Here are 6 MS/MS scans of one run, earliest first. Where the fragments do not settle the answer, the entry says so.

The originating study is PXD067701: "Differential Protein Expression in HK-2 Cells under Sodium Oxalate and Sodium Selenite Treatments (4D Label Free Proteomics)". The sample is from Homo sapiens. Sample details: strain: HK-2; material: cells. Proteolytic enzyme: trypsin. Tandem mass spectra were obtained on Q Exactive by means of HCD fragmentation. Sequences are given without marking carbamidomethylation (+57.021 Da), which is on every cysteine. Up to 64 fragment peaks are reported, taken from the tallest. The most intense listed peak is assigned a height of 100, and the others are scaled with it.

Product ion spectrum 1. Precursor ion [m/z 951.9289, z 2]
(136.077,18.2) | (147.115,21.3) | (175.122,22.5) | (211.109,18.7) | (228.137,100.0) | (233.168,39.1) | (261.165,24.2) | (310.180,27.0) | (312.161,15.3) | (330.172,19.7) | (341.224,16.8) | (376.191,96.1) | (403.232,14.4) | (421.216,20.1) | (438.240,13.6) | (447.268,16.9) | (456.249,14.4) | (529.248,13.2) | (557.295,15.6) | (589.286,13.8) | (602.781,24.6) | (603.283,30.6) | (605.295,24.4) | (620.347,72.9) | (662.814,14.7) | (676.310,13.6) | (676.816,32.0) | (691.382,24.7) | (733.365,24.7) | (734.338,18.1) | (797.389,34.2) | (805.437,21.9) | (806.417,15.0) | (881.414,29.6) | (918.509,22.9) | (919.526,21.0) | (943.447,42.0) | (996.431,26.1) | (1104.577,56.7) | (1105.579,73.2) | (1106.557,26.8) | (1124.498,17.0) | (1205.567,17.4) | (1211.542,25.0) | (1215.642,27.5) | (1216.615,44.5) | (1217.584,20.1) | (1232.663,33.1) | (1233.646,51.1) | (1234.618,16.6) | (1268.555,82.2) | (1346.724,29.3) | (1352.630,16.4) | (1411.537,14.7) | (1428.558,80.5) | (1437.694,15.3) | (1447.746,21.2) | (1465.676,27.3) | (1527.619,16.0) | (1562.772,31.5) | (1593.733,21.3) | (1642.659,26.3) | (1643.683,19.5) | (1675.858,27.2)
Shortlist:
  LFDVCGSQDFESDLDR - 99%
Formula: C80H119N21O31S | Explained intensity: 30% | Bonds covered: 12 of 15 | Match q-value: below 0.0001
Peak assignments:
- 175.122: y1
- 233.168: a2
- 261.165: b2
- 376.191: b3
- 403.232: y3
- 605.295: y5
- 734.338: y6
- 881.414: y7
- 996.431: y8
- 1124.498: y9
- 1211.542: y10
- 1268.555: y11
- 1411.537: y12-NH3
- 1428.558: y12
- 1527.619: y13
- 1642.659: y14
Likely interfering peptide: VQLDTIQGELNAPTQFK, 2+, precursor 951.52. Ions: y1 147.115, b2 228.137, b3 341.224, b4 456.249, b5 557.295, y5 620.347, y6 691.382, y8 918.509, y10 1104.577

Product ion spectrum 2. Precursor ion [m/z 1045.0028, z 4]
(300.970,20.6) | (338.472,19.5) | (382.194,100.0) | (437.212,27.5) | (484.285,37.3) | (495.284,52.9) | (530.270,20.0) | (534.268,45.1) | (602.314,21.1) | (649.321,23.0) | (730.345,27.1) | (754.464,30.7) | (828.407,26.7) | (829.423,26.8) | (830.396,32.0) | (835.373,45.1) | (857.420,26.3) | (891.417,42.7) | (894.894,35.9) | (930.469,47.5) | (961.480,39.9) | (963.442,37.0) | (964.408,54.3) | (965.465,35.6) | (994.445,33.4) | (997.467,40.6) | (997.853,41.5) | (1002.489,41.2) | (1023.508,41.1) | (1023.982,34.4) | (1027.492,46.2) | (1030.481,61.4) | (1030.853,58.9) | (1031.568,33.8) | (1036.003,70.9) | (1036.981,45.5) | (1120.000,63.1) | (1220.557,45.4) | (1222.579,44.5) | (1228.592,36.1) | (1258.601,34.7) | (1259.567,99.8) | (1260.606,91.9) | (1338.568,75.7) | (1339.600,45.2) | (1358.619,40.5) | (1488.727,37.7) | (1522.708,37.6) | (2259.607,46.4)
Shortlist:
  MIHILDTEHPWDLHSIPSEHHEAITCLEWDQSGSR - 90%
Formula: C182H270N52O58S2 | Explained intensity: 29% | Bonds covered: 12 of 34 | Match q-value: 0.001
Peak assignments:
- 382.194: b3
- 495.284: b4
- 534.268: y5
- 835.373: y7
- 894.894: y15 2+
- 963.442: y16 2+
- 964.408: y8
- 997.467: y25 3+
- 1120.000: y19 2+
- 1338.568: y11
- 1488.727: b12
- 1522.708: y13

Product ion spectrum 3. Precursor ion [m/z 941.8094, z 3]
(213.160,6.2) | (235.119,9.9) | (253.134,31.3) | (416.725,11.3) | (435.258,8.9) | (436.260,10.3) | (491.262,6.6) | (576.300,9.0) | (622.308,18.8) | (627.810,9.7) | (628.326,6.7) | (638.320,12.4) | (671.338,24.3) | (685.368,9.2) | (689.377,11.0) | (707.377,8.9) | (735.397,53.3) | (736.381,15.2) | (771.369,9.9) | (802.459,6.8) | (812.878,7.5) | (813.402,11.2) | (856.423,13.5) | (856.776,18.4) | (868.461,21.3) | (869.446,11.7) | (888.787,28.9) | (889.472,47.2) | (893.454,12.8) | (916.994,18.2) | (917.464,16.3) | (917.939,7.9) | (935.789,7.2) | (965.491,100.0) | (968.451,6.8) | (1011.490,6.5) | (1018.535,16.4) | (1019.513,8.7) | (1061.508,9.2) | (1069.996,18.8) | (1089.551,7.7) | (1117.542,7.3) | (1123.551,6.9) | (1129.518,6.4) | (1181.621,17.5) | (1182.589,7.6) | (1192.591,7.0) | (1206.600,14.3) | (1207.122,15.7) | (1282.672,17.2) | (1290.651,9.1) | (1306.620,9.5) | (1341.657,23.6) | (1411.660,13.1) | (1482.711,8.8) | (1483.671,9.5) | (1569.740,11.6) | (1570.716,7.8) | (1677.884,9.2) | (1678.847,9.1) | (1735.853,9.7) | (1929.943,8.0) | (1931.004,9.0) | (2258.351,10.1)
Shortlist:
  VLSFTHPTSFHSAETYESLLQCLR - 90%
Formula: C126H191N33O39S | Explained intensity: 24% | Bonds covered: 11 of 23 | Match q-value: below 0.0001
Peak assignments:
- 213.160: b2
- 576.300: y4
- 627.810: b11 2+
- 671.338: b12 2+
- 685.368: b6
- 689.377: y5
- 771.369: b14 2+
- 802.459: y6
- 812.878: b15-H2O 2+
- 935.789: prec-H2O 3+
- 1018.535: y8
- 1061.508: y18-NH3 2+
- 1069.996: y18 2+
- 1129.518: y19-H2O 2+
- 1181.621: y9
- 1341.657: b12
- 1411.660: y11
- 1482.711: y12
- 1569.740: y13

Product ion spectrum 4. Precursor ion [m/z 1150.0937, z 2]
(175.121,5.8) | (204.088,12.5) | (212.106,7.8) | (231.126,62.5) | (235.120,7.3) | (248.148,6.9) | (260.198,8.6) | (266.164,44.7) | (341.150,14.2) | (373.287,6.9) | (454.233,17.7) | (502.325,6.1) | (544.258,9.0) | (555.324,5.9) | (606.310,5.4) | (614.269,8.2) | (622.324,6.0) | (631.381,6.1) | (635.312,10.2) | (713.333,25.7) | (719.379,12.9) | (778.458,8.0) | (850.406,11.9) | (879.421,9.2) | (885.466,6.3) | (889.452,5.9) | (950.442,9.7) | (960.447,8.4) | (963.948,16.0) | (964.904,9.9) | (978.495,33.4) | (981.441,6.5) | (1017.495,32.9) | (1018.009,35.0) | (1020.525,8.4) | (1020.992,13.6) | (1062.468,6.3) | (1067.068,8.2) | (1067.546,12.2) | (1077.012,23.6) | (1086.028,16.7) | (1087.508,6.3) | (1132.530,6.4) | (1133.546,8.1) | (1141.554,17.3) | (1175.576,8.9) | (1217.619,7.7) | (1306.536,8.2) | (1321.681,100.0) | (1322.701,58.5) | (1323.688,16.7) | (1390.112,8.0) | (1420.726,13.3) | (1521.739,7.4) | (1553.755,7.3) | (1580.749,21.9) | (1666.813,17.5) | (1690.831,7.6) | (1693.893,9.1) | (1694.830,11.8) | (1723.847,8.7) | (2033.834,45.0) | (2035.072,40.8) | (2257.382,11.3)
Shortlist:
  KHPNEICVPMSVEFEELLK - 99%
Formula: C102H163N25O31S2 | Explained intensity: 47% | Bonds covered: 12 of 18 | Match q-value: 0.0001
Peak assignments:
- 248.148: b2-H2O
- 260.198: y2
- 266.164: b2
- 341.150: internal PNE
- 373.287: y3
- 454.233: internal PNEI
- 502.325: y4
- 606.310: b5
- 614.269: internal PNEIC
- 631.381: y5
- 713.333: internal PNEICV
- 719.379: b6
- 879.421: b7
- 889.452: y7-H2O
- 960.447: y16-NH3 2+
- 963.948: b16 2+
- 978.495: b8
- 1017.495: y17 2+
- 1077.012: b18 2+
- 1086.028: y18 2+
- 1141.554: prec-NH3 2+
- 1321.681: y11
- 1420.726: y12
- 1521.739: b13
- 1580.749: y13
- 1693.893: y14

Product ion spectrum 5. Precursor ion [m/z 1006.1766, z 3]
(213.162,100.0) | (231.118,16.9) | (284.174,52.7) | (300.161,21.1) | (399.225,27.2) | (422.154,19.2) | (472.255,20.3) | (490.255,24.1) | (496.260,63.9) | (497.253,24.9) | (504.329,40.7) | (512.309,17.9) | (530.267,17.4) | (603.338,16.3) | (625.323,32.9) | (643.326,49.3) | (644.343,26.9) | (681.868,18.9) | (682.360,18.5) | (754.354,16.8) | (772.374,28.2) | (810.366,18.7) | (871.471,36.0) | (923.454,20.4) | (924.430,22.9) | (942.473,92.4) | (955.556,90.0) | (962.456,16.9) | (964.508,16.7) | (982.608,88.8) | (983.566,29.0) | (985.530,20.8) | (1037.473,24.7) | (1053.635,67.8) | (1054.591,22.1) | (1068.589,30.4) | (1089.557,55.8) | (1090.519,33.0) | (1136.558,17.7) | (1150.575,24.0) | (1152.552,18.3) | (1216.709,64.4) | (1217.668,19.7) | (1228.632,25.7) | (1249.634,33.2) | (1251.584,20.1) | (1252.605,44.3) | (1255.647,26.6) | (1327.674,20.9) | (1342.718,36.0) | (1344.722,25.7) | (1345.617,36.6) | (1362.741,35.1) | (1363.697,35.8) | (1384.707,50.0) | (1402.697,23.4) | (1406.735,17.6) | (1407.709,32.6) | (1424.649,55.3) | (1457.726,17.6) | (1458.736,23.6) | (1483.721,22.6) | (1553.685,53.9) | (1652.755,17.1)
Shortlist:
  LVEGNPNWLQGEPPRM[Oxidation]QDLIHGQESR - 60%
Peak assignments:
- 213.162: b2
- 399.225: b4
- 924.430: y16-H2O 2+
- 1249.634: b22 2+
- 1252.605: y21 2+

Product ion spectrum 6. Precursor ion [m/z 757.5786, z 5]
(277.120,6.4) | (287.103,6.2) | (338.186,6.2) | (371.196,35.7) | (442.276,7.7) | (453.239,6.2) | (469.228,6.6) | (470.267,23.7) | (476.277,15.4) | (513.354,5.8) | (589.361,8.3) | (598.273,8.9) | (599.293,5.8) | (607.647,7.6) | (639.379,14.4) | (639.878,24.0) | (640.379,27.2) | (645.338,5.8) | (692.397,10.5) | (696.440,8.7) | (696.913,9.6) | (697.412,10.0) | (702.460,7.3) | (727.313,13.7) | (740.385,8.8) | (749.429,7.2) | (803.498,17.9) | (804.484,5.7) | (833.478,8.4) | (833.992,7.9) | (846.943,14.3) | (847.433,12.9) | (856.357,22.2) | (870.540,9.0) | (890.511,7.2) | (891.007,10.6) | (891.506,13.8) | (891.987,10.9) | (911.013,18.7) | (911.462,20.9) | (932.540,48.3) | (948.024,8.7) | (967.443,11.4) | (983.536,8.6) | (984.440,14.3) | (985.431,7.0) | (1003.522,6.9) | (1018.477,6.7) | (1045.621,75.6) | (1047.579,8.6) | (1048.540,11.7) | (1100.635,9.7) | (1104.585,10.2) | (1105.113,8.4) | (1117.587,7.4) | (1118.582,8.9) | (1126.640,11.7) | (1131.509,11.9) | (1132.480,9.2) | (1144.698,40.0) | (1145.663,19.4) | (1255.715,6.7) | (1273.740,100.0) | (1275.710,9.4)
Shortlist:
  VVLEKPFGHDHFSAQQLATELGTFFQEEEMYR - 90%
Formula: C172H251N43O52S | Explained intensity: 10% | Bonds covered: 8 of 31 | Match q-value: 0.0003
Peak assignments:
- 338.186: y2
- 469.228: y3
- 598.273: y4
- 607.647: b16 3+
- 645.338: b17 3+
- 727.313: y5
- 846.943: b15 2+
- 856.357: y6
- 1104.585: b10-H2O